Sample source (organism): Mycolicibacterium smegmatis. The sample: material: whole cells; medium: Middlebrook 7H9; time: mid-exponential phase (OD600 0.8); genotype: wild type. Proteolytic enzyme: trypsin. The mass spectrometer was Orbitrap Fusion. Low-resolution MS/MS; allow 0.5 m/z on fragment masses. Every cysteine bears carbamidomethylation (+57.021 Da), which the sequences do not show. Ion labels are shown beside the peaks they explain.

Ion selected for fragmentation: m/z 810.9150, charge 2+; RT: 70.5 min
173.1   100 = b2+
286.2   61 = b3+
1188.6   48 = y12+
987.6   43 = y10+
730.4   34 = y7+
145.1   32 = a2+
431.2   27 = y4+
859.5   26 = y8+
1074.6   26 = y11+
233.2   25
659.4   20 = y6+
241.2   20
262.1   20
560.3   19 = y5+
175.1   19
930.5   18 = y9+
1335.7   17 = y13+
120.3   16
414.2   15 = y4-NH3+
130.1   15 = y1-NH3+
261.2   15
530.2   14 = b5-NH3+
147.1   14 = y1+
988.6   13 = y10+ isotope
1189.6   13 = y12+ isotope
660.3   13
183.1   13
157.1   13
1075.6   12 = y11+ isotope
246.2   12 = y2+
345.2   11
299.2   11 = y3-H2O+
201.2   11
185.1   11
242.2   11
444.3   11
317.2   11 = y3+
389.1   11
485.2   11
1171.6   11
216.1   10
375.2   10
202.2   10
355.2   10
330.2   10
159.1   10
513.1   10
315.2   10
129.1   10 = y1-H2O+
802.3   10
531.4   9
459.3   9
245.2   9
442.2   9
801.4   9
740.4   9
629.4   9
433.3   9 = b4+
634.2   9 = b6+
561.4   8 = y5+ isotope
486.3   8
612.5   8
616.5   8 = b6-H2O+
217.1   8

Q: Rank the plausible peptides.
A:
1. TALFNSGAEAVENAVK (99%)

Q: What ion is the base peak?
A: It is b2+ at m/z 173.1: the first 2 residues (TA), charge 1+.

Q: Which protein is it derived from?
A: 4-aminobutyrate aminotransferase (gabT, I7FWM6), residues 127 to 142.

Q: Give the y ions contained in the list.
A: y1, y2, y3, y4, y5, y6, y7, y8, y9, y10, y11, y12 and y13.